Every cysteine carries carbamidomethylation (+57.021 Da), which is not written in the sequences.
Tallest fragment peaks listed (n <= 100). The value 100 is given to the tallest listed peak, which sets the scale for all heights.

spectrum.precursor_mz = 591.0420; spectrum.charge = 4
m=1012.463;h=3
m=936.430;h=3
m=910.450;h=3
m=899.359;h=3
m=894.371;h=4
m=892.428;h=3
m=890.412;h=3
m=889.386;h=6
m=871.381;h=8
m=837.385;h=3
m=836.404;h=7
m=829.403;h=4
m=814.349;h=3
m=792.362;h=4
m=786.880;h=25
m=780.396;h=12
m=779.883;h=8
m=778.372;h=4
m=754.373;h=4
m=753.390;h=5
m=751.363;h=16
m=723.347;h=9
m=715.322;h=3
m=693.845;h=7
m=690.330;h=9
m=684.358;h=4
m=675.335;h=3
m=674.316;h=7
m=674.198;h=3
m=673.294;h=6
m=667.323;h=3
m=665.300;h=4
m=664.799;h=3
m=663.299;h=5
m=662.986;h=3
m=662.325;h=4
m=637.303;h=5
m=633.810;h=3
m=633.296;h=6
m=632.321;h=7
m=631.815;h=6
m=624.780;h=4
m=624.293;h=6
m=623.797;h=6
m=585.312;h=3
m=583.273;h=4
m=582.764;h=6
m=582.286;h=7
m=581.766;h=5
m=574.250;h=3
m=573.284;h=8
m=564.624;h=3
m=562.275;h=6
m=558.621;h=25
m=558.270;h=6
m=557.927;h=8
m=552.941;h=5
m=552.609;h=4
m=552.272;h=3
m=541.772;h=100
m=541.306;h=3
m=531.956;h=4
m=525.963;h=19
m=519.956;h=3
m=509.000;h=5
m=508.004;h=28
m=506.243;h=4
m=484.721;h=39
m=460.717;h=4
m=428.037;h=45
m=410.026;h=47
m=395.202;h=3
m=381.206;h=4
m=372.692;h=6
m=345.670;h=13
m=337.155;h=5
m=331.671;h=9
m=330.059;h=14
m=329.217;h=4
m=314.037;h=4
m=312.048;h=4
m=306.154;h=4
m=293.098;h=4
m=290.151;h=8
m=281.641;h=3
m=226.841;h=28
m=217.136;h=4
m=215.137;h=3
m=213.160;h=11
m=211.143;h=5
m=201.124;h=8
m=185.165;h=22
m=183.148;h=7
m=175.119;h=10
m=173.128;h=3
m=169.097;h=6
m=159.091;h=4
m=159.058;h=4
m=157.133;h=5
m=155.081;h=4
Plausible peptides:
1. PAHQQQVADILRDPEASENDK (99%)
Formula: C98H157N31O37
Calculated monoisotopic mass: 2360.1357 Da
Share of listed intensity explained: 17%
Backbone bonds with an ion: 10 of 20
Taxon: Escherichia coli
Measured neutral mass: 2360.139 Da
Peak identities: 169.097 (b2), 281.641 (b5²⁺), 306.154 (b3), 337.155 (b6-NH3²⁺), 345.670 (b6²⁺), 395.202 (b7²⁺), 562.275 (b5), 574.250 (y5-H2O), 637.303 (y11²⁺), 663.299 (y6), 673.294 (b6-NH3), 690.330 (b6), 693.845 (y12²⁺), 751.363 (y13²⁺), 778.372 (y14-NH3²⁺), 786.880 (y14²⁺), 836.404 (y15²⁺), 871.381 (y8-H2O), 889.386 (y8)

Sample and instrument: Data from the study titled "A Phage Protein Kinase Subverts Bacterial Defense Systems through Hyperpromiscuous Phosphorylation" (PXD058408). The analysed material came from Escherichia coli. Recorded for this sample: material: cells. The protein sample was treated with trypsin for digestion. Ions fragmented via HCD.